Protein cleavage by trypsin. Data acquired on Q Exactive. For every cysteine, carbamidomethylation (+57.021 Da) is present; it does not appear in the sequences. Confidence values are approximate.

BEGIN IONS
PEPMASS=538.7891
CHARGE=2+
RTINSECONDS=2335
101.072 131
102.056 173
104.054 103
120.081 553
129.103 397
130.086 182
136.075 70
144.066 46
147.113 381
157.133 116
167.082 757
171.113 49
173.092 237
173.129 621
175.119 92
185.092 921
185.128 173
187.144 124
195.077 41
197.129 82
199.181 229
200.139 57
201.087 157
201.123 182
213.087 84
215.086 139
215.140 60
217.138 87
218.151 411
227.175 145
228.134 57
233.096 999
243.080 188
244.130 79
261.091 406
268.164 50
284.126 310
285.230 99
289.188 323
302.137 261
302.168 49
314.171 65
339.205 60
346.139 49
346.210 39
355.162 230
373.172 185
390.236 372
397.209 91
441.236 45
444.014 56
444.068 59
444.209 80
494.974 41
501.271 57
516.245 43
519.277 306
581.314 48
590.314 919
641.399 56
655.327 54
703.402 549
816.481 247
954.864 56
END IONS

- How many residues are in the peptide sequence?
  10 amino acid residues.

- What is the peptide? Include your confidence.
  EMLLAETAAK
Confidence in the match: confident, 99%

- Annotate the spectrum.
  a1 = 102.056 | Imm-M = 104.054 | y1-H2O = 129.103 | y1-NH3 = 130.086 | y1 = 147.113 | int. LA-CO = 157.133 | int. TA = 173.092 | int. LA = 185.128 | int. LL-CO = 199.181 | y2-H2O = 200.139 | int. AE = 201.087 | y2-NH3 = 201.123 | y2 = 218.151 | int. LL = 227.175 | a2 = 233.096 | b2-H2O = 243.080 | int. TAA = 244.130 | b2 = 261.091 | int. AET-H2O = 284.126 | y3 = 289.188 | int. AET = 302.137 | int. LAE = 314.171 | int. AETA = 373.172 | y4 = 390.236 | y5-H2O = 501.271 | y5 = 519.277 | y6 = 590.314 | y7 = 703.402 | y8 = 816.481

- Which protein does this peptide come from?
  Band 7 domain-containing protein (HMPREF9195_01423, A0AA87NLM6, Treponema medium), residues 222 to 231.

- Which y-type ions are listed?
  y1, y2, y3, y4, y5, y6, y7 and y8.

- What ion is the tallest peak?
  The peak at m/z 233.096 belongs to a2, i.e. the first 2 residues (EM), charge 1+, minus CO.

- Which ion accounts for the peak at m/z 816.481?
  You are looking at y8 at m/z 816.481, which corresponds to the last 8 residues (LLAETAAK), charge 1+.